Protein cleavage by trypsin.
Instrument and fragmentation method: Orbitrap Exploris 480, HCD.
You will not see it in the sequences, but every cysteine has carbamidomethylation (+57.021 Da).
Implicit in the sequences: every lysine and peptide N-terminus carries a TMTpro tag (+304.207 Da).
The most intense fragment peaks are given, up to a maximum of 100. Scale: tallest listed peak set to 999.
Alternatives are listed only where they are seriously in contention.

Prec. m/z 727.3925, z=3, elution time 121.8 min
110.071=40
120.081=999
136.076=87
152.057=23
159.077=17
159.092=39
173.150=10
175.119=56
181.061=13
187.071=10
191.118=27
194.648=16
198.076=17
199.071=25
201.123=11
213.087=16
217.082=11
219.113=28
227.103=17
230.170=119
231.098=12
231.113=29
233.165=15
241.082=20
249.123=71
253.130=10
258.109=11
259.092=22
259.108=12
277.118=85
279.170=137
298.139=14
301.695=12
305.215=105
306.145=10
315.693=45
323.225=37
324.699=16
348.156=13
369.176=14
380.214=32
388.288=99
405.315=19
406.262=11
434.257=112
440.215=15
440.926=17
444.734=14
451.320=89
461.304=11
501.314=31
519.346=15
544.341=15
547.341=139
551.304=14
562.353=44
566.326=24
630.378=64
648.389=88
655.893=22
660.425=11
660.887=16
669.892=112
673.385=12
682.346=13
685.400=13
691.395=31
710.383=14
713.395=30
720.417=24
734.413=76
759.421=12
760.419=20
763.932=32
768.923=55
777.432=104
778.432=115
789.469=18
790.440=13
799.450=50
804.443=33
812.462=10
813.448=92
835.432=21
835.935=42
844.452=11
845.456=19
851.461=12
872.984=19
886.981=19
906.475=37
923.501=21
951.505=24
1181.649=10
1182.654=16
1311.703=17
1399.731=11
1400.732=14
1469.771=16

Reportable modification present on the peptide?
Nope.

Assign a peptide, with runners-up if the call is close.
ELTEEKESAFEFL, 0.99

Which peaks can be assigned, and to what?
{"imm. F": 120.081, "int(SA)": 159.077, "int(AF-CO)": 191.118, "int(ES-H2O)": 199.071, "int(TE-H2O)": 213.087, "int(ES)": 217.082, "int(AF)": 219.113, "int(TE)": 231.098, "int(EE-H2O)": 241.082, "int(FE-CO)": 249.123, "int(EE)": 259.092, "int(FE-H2O)": 259.108, "int(FE)": 277.118, "y2": 279.170, "whole tag": 305.215, "int(SAF)": 306.145, "int(AFE)": 348.156, "a1": 406.262, "b1": 434.257, "a2": 519.346, "int(EK-H2O)": 544.341, "b2": 547.341, "int(EK)": 562.353, "b3-H2O": 630.378, "b3": 648.389, "b6-H2O^2": 660.887, "b6^2": 669.892, "int(EEK-H2O)": 673.385, "int(EEK)": 691.395, "int(KESA)": 720.417, "b7^2": 734.413, "b4-H2O": 759.421, "b8-H2O^2": 768.923, "b4": 777.432, "int(EKES)": 778.432, "b9-H2O^2": 804.443, "b9^2": 813.448, "b10^2": 886.981, "b5": 906.475, "b11^2": 951.505}